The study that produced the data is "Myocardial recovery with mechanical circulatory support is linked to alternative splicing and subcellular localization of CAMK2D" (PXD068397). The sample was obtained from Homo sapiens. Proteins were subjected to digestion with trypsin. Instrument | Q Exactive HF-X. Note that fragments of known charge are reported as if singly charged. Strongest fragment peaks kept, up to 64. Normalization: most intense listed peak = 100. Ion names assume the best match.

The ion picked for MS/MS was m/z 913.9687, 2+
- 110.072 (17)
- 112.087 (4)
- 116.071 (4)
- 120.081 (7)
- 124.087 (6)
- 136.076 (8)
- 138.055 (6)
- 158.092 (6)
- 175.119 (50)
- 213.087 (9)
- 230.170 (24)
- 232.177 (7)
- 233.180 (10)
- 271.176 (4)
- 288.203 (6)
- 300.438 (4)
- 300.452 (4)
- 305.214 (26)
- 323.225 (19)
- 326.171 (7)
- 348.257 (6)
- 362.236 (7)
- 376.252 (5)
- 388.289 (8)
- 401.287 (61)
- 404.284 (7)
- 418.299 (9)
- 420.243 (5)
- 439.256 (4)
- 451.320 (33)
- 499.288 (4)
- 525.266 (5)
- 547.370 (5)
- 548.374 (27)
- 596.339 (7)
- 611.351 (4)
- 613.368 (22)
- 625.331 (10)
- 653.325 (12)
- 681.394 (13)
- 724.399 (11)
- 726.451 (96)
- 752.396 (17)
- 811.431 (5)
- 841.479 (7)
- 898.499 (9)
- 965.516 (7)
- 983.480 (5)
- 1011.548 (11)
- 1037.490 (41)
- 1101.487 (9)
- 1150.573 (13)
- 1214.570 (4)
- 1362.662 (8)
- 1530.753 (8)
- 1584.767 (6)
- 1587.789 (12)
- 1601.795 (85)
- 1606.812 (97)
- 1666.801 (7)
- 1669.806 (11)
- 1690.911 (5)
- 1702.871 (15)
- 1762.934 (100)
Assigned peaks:
* 175.119 = y1
* 288.203 = y2
* 401.287 = y3
* 613.368 = y5
* 726.451 = y6
* 841.479 = y7
* 362.236 = b1
* 525.266 = b2
* 653.325 = b3
* 752.396 = b4
* 1101.487 = b7
* 1214.570 = b8
* 158.092 = y1-NH3
* 271.176 = y2-NH3
* 499.288 = y4-NH3
* 596.339 = y5-NH3
* 1011.548 = y9-CH4SO
* 1037.490 = b7-CH4SO
* 1150.573 = b8-CH4SO
* 1362.662 = b10-CH4SO
* 625.331 = a3
* 724.399 = a4
* 326.171 = int(DIP)
* 439.256 = int(IPDI)
* 112.087 = immonium R-NH3
* 305.214 = cleaved tag
ID: [TMTpro]-GM[Dioxidation]QVSM[Oxidation]DIPDILR - probable
Calculated monoisotopic mass: 1825.9239 Da | Backbone bonds with an ion: 10 of 12 | Protein's organism: Homo sapiens | Precursor neutral mass: 1825.923 Da